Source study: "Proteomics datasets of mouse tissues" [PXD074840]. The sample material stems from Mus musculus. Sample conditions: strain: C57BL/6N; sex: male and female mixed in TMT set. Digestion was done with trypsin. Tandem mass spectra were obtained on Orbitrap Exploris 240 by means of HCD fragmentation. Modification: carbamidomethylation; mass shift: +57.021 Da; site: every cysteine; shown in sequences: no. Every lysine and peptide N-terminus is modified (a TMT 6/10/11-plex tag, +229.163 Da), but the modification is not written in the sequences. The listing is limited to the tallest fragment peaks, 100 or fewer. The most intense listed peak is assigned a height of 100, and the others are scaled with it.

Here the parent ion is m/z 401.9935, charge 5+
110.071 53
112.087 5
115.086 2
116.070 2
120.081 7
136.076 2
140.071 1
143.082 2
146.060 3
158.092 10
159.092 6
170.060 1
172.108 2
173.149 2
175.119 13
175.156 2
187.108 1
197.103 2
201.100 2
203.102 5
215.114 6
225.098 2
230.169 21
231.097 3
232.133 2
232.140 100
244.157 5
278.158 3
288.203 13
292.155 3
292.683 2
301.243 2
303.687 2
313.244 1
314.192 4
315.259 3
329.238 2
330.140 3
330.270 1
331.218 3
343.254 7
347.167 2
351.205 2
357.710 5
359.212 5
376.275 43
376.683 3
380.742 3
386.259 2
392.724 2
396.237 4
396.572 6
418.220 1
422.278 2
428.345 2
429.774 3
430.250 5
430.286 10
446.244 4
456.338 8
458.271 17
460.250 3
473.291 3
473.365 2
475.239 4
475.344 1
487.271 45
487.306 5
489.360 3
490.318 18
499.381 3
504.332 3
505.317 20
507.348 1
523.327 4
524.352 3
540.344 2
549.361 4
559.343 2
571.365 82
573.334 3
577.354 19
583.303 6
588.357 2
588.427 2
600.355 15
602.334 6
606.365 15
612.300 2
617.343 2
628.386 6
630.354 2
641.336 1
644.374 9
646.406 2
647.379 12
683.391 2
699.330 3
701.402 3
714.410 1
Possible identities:
1) ESHIWQCHSHGWGR, near certain, 99%
Matched intensity: 32% | Bond coverage: 9 of 13 | From protein: Scavenger receptor cysteine-rich type 1 protein M130 (Cd163, Q2VLH6) | Precursor neutral mass: 2004.931 Da
Peak identities:
175.119 → y1
232.140 → y2
418.220 → y3
475.239 → y4
612.300 → y5
699.330 → y6
359.212 → b1
446.244 → b2
583.303 → b3
292.155 → b3^2
158.092 → y1-NH3
215.114 → y2-NH3
201.100 → y3-NH3^2
331.218 → a1
110.071 → immonium H
112.087 → immonium R-NH3
159.092 → immonium W
230.169 → whole tag